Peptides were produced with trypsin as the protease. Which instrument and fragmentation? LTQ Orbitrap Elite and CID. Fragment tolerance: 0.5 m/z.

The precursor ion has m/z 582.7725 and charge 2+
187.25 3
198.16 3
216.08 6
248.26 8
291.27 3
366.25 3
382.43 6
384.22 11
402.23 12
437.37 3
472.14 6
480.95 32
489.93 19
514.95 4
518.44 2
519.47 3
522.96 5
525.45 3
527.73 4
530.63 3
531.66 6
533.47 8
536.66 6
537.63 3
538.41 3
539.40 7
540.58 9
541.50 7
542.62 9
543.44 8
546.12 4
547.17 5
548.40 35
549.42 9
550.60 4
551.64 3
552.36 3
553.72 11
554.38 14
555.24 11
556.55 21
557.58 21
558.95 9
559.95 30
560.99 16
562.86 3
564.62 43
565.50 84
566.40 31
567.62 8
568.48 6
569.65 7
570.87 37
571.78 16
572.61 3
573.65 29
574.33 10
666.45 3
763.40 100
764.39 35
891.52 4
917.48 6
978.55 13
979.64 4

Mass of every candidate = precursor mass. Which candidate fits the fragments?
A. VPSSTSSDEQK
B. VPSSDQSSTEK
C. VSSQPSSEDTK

Answer: C, VSSQPSSEDTK.

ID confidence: 99%
Peak labels: {"187.25": "b2", "248.26": "y2", "384.22": "b4-H2O", "402.23": "b4", "489.93": "y9++", "533.47": "y10++", "573.65": "parent-H2O++", "666.45": "y6", "763.40": "y7", "764.39": "y7 M+1", "891.52": "y8", "917.48": "b9", "978.55": "y9", "979.64": "y9 M+1"}